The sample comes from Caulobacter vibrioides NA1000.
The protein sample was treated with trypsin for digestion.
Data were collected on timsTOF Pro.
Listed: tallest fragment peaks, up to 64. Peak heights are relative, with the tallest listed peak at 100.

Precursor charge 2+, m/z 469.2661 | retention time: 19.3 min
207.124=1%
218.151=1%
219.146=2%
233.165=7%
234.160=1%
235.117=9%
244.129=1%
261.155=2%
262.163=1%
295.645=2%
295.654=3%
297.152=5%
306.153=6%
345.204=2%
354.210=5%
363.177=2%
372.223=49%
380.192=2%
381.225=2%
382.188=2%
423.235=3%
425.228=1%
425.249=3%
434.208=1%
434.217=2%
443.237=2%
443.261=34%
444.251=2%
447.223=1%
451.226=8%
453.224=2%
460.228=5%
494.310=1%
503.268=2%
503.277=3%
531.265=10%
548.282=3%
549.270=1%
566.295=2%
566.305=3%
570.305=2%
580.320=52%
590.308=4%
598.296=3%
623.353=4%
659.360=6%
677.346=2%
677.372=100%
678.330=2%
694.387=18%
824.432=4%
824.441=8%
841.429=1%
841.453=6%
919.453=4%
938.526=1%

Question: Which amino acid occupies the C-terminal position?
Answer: Lysine, symbol K.

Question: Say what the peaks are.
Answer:
* 218.15 = y2
* 372.22 = y4
* 443.26 = y5
* 580.32 = y6
* 677.37 = y7
* 824.44 = y8
* 566.31 = b5
* 354.21 = y4-18
* 233.17 = a2
* 207.12 = internal PH-28
* 235.12 = internal PH
* 306.15 = internal PHA
* 363.18 = internal HAPG
* 382.19 = internal FPH
* 453.22 = internal FPHA
* 460.23 = internal PHAPG
* 531.27 = internal PHAPGA

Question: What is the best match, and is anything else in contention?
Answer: LFPHAPGAK [high, 99%]

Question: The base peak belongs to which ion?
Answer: Ion y7 is the peak at m/z 677.372: the last 7 residues (PHAPGAK), charge 1+.

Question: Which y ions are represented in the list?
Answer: y2, y4, y5, y6, y7 and y8.

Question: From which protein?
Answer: Putative NADH dehydrogenase/NAD(P)H nitroreductase CCNA_00059 (CCNA_00059, B8GXF0), residues 99 to 107.